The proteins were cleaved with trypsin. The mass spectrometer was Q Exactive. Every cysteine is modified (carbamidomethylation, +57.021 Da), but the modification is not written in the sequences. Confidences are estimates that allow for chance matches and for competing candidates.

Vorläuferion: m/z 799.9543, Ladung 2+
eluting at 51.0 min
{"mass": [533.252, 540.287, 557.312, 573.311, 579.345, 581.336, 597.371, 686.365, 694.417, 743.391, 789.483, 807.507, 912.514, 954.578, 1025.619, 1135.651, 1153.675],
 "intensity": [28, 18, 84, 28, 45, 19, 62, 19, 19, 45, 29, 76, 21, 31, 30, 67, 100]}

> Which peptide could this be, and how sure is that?
QILIEPIFAQWIQ
Confidence: high

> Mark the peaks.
{"b5": 597.371, "b6": 694.417, "b7": 807.507, "b8": 954.578, "b9": 1025.619, "b10": 1153.675, "b10-H2O": 1135.651, "internal-PIFAQ": 557.312}

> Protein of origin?
Photosystem I P700 chlorophyll a apoprotein A2 (psaB, P56767), residues 452 to 464 (not unique: other genes encoding it, 2).